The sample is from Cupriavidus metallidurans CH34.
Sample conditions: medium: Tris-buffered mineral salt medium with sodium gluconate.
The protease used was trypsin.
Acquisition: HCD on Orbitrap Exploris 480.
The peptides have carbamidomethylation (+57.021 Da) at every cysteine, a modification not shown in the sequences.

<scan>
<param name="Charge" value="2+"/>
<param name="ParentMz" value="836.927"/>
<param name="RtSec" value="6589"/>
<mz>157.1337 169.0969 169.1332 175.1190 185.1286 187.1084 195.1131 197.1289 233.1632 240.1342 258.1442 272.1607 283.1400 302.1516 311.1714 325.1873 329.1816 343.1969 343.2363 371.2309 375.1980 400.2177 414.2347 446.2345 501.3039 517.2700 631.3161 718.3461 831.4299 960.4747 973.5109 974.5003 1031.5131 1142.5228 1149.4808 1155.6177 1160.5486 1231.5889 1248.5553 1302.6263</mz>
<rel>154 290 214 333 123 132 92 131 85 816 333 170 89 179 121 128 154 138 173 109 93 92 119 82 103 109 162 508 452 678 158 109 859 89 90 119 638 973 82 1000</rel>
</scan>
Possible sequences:
* VSAIAAEAELSNAAAER (0.99)
Modifications: none
Cleavages seen: 14 of 16
Protein match: Histone-like bacterial DNA-binding protein (hupB, Q1LE15)
Protein positions: 7-23
Neutral mass: 1671.839 Da
Labelled peaks:
| m/z | ion |
|---|---|
| 1302.63 | y13 |
| 1231.59 | y12 |
| 1031.51 | y10 |
| 240.13 | b3-H2O |
| 960.47 | y9 |
| 1160.55 | y11 |
| 718.35 | y7 |
| 831.43 | y8 |
| 258.14 | b3 |
| 175.12 | y1 |
| 169.10 | b2-H2O |
| 343.24 | a4 |
| 272.16 | int SAI |
| 631.32 | y6 |
| 157.13 | int AI-CO |
| 343.20 | int SAIA |
| 187.11 | b2 |
| 185.13 | int AI |
| 371.23 | b4 |
| 517.27 | y5 |
| 375.20 | y3 |
| 446.23 | y4 |